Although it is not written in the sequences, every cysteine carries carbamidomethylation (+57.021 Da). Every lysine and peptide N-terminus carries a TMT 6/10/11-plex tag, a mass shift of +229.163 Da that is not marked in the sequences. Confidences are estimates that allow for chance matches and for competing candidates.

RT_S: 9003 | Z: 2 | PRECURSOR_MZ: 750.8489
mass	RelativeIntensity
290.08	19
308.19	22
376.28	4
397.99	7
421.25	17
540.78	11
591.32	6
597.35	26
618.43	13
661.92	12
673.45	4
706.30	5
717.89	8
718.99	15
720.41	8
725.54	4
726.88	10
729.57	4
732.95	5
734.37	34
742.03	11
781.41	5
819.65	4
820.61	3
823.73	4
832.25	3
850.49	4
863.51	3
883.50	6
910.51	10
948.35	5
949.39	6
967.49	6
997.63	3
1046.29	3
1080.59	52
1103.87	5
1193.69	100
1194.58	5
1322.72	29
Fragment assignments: {"290.08": "y2-H2O", "308.19": "y2", "421.25": "y3", "591.32": "y5", "618.43": "b3", "720.41": "y6", "742.03": "precursor-H2O 2+", "781.41": "b4", "883.50": "y7", "910.51": "b5", "949.39": "b6-H2O", "967.49": "b6", "1080.59": "b7", "1193.69": "b8", "1194.58": "b8 M+1", "1322.72": "b9"}
ID: LDCYEGLIEC - 99%
Modified residues: only the fixed ones; Calculated monoisotopic mass: 1499.6839 Da; Matched intensity: 62%; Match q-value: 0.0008

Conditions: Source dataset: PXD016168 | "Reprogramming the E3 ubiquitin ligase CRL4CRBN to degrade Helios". Organism(s): Homo sapiens. Conditions of this sample: run type: fraction series; strain: Jurkat; material: cells; health: T-cell acute lymphoblastic leukemia cell line; time: 4 hours; tmt channels: vehicle (DMSO) x3, ALV1 1 µM, ALV2 1 µM; fraction: 24. Proteins were subjected to digestion with trypsin. The spectra come from Orbitrap Fusion Lumos, and fragmentation was by CID. MS2 resolution: low (0.5 m/z tolerance).